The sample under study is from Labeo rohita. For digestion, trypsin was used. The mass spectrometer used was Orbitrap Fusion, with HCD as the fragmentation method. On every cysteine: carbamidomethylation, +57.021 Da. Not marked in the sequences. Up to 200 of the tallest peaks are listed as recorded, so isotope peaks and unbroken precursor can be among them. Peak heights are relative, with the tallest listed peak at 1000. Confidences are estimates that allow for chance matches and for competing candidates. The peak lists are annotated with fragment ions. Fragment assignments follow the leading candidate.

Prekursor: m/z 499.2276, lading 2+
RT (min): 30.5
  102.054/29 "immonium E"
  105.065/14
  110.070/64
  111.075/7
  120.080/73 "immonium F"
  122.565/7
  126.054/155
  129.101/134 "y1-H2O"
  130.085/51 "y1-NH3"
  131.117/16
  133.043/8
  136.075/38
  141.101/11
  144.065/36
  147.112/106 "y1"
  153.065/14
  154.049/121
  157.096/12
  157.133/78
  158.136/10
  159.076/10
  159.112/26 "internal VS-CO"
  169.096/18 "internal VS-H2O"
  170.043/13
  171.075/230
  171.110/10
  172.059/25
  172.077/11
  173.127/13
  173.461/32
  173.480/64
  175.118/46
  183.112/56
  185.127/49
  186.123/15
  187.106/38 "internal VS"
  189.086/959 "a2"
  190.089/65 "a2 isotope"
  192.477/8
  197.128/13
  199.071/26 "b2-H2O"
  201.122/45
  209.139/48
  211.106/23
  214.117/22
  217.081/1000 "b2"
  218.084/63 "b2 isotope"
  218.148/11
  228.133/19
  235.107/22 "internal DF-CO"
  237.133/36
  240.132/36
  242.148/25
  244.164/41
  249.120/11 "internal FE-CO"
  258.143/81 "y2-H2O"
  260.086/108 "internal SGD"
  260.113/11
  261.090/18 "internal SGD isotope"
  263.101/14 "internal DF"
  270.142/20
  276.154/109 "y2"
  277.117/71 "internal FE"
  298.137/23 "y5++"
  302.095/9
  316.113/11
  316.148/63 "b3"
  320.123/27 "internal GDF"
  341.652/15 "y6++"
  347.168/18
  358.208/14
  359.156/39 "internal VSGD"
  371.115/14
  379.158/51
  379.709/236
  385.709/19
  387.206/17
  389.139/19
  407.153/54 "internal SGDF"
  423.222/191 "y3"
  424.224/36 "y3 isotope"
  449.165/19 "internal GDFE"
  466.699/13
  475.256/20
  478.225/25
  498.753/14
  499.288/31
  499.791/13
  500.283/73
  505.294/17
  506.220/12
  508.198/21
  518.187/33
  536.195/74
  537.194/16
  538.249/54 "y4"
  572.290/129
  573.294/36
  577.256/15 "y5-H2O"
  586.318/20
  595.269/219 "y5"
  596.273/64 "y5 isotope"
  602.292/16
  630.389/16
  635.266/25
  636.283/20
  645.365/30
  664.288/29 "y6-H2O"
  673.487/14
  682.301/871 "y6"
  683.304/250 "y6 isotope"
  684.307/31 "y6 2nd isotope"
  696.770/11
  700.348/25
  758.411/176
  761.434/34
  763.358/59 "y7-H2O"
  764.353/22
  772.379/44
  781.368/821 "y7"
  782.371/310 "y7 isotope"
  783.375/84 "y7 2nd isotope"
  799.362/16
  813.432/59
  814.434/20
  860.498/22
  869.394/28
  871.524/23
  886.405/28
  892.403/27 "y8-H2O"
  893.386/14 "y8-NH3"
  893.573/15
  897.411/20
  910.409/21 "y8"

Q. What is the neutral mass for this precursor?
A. Neutral mass: 996.441 Da; formula: (m/z − 1.00728) × 2.

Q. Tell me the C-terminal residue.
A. Lysine (K)

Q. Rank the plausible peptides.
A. SEVSGDFEK (confidence 99%)

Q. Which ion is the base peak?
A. m/z 217.081 represents b2, namely the first 2 residues (SE), charge 1+.

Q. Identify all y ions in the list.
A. y1, y2, y3, y4, y5, y6, y7 and y8.

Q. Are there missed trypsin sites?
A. It has none.

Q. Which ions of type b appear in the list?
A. b2 and b3.